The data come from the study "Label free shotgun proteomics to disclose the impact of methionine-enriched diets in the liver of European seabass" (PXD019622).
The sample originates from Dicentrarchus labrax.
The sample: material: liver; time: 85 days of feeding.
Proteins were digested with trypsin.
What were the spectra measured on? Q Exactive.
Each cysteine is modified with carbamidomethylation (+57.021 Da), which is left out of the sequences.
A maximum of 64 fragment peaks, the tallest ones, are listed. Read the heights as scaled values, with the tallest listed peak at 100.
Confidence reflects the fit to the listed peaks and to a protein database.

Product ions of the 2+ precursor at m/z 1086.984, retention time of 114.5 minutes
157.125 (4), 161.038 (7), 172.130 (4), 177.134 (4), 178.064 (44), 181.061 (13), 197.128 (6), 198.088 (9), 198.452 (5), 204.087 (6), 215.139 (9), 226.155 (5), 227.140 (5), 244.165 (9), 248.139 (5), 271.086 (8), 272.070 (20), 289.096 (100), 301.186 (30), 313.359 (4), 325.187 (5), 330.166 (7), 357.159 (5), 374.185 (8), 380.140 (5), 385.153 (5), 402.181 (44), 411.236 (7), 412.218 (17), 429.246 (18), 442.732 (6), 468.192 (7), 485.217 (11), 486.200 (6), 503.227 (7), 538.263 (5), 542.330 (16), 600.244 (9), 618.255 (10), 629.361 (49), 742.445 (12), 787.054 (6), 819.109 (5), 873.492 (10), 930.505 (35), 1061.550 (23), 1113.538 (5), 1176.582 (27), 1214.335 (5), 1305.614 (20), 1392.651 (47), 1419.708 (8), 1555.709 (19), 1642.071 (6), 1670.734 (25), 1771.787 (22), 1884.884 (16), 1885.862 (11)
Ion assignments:
y2	244.17
y3	301.19
y4	429.25
y5	542.33
y6	629.36
y7	742.45
y8	873.49
y9	930.51
y10	1061.55
y11	1176.58
y12	1305.61
y13	1392.65
y14	1555.71
y15	1670.73
y16	1771.79
y17	1884.88
b2	289.10
b3	402.18
b4	503.23
b5	618.26
y2-18	226.16
y2-17	227.14
y4-18	411.24
y4-17	412.22
b2-18	271.09
b2-17	272.07
b3-17	385.15
b4-18	485.22
b4-17	486.20
b5-18	600.24
a3	374.19
internal LT-18	197.13
internal LT	215.14
internal LTD	330.17
Interpretation: CQLTDYSEDMGMISIQGPK (prob. 0.99)
Modified residues: only the fixed ones
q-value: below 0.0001
Source protein: Sarcosine dehydrogenase, mitochondrial (sardh, A0A8C4NZ72)
Residues the ladder does not order: C1-Q2, P18-K19